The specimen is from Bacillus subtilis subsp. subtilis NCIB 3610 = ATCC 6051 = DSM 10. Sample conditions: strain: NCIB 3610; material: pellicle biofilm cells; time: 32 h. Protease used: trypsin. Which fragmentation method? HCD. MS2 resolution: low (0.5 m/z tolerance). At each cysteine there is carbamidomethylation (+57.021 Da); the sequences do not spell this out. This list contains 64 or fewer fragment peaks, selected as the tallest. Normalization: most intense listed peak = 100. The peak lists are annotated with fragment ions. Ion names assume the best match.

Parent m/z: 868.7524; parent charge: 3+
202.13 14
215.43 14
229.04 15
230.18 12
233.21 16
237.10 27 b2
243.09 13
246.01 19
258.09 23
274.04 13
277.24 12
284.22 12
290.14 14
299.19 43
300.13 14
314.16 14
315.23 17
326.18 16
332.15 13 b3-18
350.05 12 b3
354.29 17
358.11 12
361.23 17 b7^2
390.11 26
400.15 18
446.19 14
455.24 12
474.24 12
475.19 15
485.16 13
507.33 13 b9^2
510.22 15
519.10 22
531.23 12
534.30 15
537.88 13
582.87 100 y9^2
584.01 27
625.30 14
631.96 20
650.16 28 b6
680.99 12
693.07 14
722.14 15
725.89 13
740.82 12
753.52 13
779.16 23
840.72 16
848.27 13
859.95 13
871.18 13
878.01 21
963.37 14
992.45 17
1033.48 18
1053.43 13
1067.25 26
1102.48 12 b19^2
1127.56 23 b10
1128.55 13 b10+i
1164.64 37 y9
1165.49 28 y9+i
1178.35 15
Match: VHITAQAYENPSEPPMFCMLLR [0.90]
PTMs: only the fixed ones
Chemical formula: C115H178N30O33S3
Error: +0.7 ppm
Share of listed intensity explained: 28%
Bond coverage: 8 of 21
Source protein: Rqc2 homolog RqcH (rqcH, O34693)
Position in protein: 59-80
Measured neutral mass: 2603.235 Da